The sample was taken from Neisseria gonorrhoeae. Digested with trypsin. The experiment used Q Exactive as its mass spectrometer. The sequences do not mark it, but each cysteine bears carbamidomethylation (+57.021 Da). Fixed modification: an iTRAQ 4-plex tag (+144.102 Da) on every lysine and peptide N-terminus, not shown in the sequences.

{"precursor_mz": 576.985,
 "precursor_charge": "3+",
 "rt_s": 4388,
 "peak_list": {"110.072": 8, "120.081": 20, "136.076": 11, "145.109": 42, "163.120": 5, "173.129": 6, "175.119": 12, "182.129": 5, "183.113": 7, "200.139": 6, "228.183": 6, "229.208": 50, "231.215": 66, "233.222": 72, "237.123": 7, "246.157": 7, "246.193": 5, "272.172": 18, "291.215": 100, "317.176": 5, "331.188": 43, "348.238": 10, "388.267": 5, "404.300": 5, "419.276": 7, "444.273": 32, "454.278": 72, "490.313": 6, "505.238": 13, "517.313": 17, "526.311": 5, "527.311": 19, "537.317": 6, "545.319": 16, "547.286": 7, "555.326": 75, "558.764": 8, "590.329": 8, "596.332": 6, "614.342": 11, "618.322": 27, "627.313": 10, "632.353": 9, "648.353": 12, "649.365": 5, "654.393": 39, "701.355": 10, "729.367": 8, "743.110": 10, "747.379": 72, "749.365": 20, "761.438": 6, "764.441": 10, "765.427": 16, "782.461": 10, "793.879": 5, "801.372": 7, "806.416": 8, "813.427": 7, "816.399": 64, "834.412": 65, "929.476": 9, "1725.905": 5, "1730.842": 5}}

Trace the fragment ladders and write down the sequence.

Precursor (3+) at m/z 576.985: neutral mass 1727.933 Da.

y series (read from the C-terminus; start 19.018, water plus a proton):
y1 291.215: +272.197 = K(+144.10)
y2 454.278: +163.063 = Y
y3 555.326: +101.048 = T
y4 654.393: +99.067 = V
From the final y ion to the full peptide (MH+): 1074.55 = unidentified residues

Starting from a proton (1.007), the b series reads from the N-terminus:
b1 331.188: +330.181 = W with the terminal +144.10
b2 444.273: +113.085 = L/I
b3 545.319: +101.046 = T
b4 632.353: +87.034 = S
b5 747.379: +115.026 = D
b6 834.412: +87.033 = S

Across the two ladders, b 834.412 to the complement of y 654.393: 241.14 = possibly L/I + Q

These singly charged ions give only part of the sequence: WLTSDS<gap 241.14>VTYK. Leu and Ile weigh the same, so both are written L.

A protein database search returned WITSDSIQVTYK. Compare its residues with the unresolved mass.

- IQ: calculated 241.143, observed 241.14
Calculated mass 1727.934 Da; observed 1727.933 Da.

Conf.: 99%
Peak identities:
291.215	y1
454.278	y2
555.326	y3
654.393	y4
331.188	b1
444.273	b2
545.319	b3
632.353	b4
747.379	b5
834.412	b6
537.317	y3-H2O
764.441	y5-H2O
765.427	y5-NH3
527.311	b3-H2O
614.342	b4-H2O
729.367	b5-H2O
816.399	b6-H2O
929.476	b7-H2O
806.416	a6
136.076	imm. Y
145.109	intact tag